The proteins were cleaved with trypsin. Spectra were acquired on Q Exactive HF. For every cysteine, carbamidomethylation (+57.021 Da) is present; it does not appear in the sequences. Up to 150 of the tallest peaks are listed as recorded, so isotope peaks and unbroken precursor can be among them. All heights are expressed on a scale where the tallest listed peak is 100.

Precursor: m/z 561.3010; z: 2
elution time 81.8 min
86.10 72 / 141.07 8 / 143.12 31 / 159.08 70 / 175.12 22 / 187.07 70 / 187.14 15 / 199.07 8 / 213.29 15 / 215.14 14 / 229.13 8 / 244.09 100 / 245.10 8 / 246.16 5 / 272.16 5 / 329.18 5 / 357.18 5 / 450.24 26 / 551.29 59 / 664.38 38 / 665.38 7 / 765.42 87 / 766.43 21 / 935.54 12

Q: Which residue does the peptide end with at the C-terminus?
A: R, arginine.

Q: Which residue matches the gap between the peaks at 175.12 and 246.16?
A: They sit 71.04 apart, and that matches alanine (A) (residue mass 71.04).

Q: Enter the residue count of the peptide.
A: Number of residues: 11.

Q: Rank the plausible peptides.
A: DAGLTLTGFAR
Probability: 99%

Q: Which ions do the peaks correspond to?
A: 175.12 -> y1; 246.16 -> y2; 450.24 -> y4; 551.29 -> y5; 664.38 -> y6; 765.42 -> y7; 935.54 -> y9; 187.07 -> b2; 244.09 -> b3; 357.18 -> b4; 229.13 -> y2-NH3; 159.08 -> a2; 329.18 -> a4; 187.14 -> int LT-CO; 215.14 -> int LT; 272.16 -> int GLT; 86.10 -> Imm-L/I; 245.10 -> b3 isotope; 665.38 -> y6 isotope; 766.43 -> y7 isotope

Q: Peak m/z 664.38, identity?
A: m/z 664.38 is labelled y6, which refers to the last 6 residues (LTGFAR), charge 1+.

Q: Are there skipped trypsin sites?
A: None present.

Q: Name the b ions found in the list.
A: b2, b3 and b4.